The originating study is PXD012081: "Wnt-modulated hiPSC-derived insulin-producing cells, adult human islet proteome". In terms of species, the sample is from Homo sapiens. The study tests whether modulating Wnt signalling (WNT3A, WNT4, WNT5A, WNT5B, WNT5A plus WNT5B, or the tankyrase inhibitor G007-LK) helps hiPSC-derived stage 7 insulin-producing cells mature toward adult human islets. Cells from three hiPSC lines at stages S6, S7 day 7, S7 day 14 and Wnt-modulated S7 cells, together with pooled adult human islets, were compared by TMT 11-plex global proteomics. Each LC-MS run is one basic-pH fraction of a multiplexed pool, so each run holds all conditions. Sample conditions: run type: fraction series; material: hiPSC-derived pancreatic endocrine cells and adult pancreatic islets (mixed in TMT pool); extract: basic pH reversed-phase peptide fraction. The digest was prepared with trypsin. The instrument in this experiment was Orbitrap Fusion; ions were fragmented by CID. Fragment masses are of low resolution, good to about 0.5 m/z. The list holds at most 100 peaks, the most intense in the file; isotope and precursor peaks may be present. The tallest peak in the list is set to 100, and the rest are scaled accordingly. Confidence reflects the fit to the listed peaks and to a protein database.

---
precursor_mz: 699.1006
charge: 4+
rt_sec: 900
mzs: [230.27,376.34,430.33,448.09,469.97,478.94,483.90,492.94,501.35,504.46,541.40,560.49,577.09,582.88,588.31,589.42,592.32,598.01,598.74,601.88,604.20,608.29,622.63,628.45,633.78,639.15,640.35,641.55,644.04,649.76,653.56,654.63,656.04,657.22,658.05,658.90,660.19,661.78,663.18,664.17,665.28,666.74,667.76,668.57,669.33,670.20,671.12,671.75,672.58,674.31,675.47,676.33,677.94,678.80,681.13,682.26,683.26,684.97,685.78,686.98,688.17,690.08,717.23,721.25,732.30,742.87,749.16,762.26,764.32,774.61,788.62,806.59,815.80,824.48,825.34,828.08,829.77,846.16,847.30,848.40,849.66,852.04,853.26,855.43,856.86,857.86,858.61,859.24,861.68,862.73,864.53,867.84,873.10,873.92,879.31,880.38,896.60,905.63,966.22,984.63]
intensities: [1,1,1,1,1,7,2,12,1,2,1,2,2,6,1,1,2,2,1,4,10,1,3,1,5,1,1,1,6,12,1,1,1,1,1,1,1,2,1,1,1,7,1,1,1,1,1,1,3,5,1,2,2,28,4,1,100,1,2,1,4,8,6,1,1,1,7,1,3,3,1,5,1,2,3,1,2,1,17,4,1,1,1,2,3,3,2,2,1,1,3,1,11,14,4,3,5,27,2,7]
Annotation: 492.94 (b8++) | 604.20 (y11+++) | 649.76 (b11++ or y12+++) | 749.16 (y8++) | 806.59 (y9++) | 847.30 (b7) | 848.40 (b7 isotope) | 905.63 (y11++) | 984.63 (b8)
Candidate peptides:
* [+229.1629]-AEASSGDHPTDTEM[+15.9949]K[+229.1629]EEQK[+229.1629] | 99%
Mods: a TMT 6/10/11-plex tag on the N-terminus, oxidation on M14, a TMT 6/10/11-plex tag on K15 and a TMT 6/10/11-plex tag on K19 | Chemical formula: C107[13C]12H192N27[15N]3O44S | Calculated mass: 2792.3743 Da | Backbone bonds with an ion: 4 of 18 | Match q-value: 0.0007 | Organism: Homo sapiens | Residues the ladder does not order: A1-D7, P9-T10, T12-K19